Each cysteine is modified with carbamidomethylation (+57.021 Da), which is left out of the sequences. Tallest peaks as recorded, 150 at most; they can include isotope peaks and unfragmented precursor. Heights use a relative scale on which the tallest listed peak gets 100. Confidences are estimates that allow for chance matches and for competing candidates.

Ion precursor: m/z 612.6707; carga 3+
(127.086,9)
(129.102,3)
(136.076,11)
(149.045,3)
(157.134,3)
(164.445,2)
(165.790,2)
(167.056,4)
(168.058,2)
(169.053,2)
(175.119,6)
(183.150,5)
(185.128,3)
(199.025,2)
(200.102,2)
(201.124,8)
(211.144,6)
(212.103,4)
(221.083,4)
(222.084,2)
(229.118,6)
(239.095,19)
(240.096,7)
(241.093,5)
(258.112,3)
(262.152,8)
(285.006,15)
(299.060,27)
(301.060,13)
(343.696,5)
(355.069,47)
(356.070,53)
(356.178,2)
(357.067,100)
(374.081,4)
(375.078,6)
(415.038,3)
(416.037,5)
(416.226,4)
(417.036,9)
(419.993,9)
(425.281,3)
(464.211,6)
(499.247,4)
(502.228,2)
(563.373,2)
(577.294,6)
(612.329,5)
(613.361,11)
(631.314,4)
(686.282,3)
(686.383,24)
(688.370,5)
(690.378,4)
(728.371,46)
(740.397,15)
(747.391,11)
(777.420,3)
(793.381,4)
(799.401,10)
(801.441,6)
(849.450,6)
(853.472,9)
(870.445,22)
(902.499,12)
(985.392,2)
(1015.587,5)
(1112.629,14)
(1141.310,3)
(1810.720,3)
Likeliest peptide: IADQALQLLAAPNTPSGR
Estimated confidence: 0.99
Modified residues: none
Formula: C79H134N24O26
Monoisotopic mass: 1834.9901 Da
Explained intensity: 19%
Bond coverage: 10 of 17
Residues the ladder does not order: I1-A2, D3-A5, L6-Q7, N13-T14, P15-G17
Assigned peaks:
* 157.134 = a2
* 175.119 = y1
* 185.128 = b2
* 200.102 = y4-NH3++
* 356.178 = y7-NH3++
* 416.226 = y4
* 499.247 = b5
* 631.314 = y6
* 728.371 = y7
* 740.397 = b7
* 799.401 = y8
* 853.472 = b8
* 870.445 = y9

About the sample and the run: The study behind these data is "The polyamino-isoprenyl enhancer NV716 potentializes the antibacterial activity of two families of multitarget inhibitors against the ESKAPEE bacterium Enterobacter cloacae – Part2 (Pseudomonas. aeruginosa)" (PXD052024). Material from Pseudomonas aeruginosa BWHPSA046 was analysed. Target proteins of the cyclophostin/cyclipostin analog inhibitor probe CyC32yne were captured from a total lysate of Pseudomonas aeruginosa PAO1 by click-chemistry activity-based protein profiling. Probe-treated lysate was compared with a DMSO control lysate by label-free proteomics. Sample details: strain: PAO1; material: total cell lysate; extract: streptavidin enrichment of desthiobiotin-clicked proteins. The protein sample was treated with trypsin for digestion. Data were collected on Q Exactive Plus. These are deconvoluted peaks, so an ion of higher charge, the precursor included, can appear at its 1+ m/z.